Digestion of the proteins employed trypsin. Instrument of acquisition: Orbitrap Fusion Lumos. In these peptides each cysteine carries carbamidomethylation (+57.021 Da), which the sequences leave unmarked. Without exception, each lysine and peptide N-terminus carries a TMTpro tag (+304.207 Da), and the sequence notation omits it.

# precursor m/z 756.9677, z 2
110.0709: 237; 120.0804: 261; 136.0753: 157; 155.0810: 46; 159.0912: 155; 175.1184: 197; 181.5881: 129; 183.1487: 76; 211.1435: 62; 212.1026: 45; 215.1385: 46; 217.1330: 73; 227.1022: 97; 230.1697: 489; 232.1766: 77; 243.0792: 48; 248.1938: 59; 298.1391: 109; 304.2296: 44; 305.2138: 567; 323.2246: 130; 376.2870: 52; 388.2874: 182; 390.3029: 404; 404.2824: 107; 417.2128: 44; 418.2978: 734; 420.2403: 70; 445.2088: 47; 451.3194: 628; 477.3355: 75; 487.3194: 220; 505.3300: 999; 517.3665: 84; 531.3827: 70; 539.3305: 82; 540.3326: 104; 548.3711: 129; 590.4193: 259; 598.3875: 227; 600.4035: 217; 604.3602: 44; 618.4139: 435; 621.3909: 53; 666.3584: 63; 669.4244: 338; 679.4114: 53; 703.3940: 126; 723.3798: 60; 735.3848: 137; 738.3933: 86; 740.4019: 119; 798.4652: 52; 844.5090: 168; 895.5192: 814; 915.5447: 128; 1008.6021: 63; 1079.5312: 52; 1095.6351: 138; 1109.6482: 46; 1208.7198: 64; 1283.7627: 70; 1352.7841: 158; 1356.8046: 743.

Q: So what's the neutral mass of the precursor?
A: In daltons, 1511.921, from (m/z − 1.00728) × 2.

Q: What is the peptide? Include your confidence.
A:
1. ISLPEAFK (secure)

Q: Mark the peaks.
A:
120.08	Imm-F
183.15	LP-CO internal
211.14	LP internal
227.10	PE internal
298.14	PEA internal
305.21	intact tag
390.30	a1
418.30	b1
445.21	PEAF internal
451.32	y1
477.34	a2
487.32	b2-H2O
505.33	b2
590.42	a3
598.39	y2
600.40	b3-H2O
618.41	b3
669.42	y3
798.47	y4
844.51	b5
895.52	y5
915.54	b6
1008.60	y6
1095.64	y7

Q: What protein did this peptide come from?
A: Pre-rRNA-processing protein TSR1 homolog (Tsr1, Q5SWD9), residues 94 to 101.

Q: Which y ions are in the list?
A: y1, y2, y3, y4, y5, y6 and y7.

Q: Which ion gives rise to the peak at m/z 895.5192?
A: The peak at m/z 895.5192 is the ion y5, which here means the last 5 residues (PEAFK), charge 1+.

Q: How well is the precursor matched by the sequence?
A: The expected m/z is 756.9677, making the error 0.0 ppm.